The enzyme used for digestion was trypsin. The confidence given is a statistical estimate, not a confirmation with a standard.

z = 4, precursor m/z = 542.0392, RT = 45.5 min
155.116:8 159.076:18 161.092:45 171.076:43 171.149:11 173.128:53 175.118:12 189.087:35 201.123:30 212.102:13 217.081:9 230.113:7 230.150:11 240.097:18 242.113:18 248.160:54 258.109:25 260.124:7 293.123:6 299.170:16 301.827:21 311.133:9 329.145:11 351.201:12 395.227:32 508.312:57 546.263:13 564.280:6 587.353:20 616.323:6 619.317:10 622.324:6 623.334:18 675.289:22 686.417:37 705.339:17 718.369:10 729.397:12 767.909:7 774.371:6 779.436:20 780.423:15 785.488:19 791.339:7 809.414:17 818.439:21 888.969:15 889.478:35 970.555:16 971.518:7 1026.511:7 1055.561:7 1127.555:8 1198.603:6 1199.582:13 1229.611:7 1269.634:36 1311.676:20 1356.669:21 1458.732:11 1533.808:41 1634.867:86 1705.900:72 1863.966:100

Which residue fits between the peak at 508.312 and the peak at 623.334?
The interval measures 115.022 and matches aspartate (D), residue mass 115.027.

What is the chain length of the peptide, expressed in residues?
Length: 20 residues.

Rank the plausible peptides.
ISTSAATGQHRYLGVDLFTK
Est. probability: 0.99

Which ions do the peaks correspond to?
y2 248.160, y3 395.227, y4 508.312, y5 623.334, y7 779.436, y9 1055.561, y13 1533.808, y14 1634.867, y15 1705.900, y16++ 888.969, y17 1863.966, y19++ 1026.511, b2 201.123, y2-H2O 230.150, y14-NH3++ 809.414, a2 173.128, int SA 159.076, int ST-CO 161.092, int ST-H2O 171.076, int ST 189.087, int SAA-H2O 212.102, int SAA 230.113, int TSA-H2O 242.113, int TSA 260.124
Another precursor seems to contribute: IGQVVVEALR, 2+, precursor 542.33. Ions: y1 175.118, b3 299.170, y5 587.353, y6 686.417, y7 785.488